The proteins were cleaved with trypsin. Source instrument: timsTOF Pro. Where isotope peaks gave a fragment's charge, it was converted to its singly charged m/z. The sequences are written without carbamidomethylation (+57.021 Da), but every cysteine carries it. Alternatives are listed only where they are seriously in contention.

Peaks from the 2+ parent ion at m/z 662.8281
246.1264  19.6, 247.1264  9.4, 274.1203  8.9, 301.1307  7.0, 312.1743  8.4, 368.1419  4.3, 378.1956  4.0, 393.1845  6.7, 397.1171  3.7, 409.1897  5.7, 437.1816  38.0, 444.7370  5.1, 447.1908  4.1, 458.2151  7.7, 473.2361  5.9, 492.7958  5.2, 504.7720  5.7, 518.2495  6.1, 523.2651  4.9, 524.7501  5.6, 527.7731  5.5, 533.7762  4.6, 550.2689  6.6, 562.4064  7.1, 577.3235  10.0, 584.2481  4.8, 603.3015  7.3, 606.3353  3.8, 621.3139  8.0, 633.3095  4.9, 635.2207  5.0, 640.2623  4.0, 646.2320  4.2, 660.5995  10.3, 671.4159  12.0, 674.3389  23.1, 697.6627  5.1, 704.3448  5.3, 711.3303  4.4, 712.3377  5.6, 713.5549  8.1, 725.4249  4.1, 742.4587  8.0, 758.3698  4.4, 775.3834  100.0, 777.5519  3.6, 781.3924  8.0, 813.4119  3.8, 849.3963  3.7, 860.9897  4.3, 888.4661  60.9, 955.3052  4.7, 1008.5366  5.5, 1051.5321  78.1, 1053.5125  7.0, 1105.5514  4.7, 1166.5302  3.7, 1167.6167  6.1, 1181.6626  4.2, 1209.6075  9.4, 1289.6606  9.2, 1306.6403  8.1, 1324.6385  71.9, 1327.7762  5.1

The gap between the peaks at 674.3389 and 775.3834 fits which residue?
The spacing of 101.0445 matches threonine (T), whose residue mass is 101.0477.

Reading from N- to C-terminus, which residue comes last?
Residue: arginine (R).

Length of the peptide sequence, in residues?
Residues: 10.

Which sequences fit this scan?
1. CLYLTAQYHR [99%]

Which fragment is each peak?
  775.38 y6+
  1051.53 y8+
  1324.64 precursor+
  888.47 y7+
  437.18 b3+
  674.34 y5+
  246.13 a2+
  274.12 b2+
  312.17 y2+
  458.22 y3-NH3+
  603.30 y4+
  301.13 YH internal
  550.27 b4+
  409.19 a3+
  704.34 b6-H2O+
  444.74 y7++
  633.31 b5-H2O+
  758.37 y6-NH3+